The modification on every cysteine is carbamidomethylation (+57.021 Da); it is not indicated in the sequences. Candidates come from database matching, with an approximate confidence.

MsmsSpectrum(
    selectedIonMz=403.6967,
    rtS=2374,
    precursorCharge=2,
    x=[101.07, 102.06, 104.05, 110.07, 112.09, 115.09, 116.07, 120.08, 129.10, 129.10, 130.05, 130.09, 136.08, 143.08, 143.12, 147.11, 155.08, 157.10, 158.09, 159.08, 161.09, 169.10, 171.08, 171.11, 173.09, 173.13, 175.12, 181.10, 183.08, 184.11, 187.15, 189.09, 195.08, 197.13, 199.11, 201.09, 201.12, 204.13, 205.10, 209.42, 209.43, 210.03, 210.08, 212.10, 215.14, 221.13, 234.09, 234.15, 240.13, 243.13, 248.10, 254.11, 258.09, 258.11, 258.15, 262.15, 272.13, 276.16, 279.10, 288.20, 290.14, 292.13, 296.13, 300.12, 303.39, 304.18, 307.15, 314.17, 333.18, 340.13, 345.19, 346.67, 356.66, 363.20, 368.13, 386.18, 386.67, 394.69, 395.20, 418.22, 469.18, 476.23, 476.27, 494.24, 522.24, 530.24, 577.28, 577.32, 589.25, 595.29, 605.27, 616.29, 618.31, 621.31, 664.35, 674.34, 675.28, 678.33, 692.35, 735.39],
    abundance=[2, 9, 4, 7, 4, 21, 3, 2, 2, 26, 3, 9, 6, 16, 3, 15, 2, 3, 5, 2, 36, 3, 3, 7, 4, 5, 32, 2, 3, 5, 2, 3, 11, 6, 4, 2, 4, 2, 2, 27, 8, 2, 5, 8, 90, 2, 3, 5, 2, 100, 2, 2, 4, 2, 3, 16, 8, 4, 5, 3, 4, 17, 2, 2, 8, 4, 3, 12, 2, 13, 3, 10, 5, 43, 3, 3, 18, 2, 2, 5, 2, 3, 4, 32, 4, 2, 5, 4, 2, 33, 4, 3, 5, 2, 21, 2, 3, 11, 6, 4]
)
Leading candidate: NPTMTSR (99%)
Mods: none
Formula: C31H55N11O12S
Theoretical neutral mass: 805.3752 Da
Mass error: +4.5 ppm
Cleavages seen: 6 of 6
Protein match: ATP-dependent zinc metalloprotease YME1L (YME1L, F3YDF1)
Order taken from the database: none
Assignments: 104.05 imm. M, 112.09 imm. R-NH3, 158.09 y1-NH3, 175.12 y1, 184.11 a2, 195.08 b2-NH3, 212.10 b2, 262.15 y2, 296.13 b3-NH3, 345.19 y3-H2O, 346.67 y6²⁺, 363.20 y3, 394.69 parent-H2O²⁺, 476.23 y4-H2O, 494.24 y4, 577.28 y5-H2O, 595.29 y5, 674.34 y6-H2O, 692.35 y6

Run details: Taxon: Drosophila melanogaster. Proteins were digested with trypsin. Fragmentation by HCD.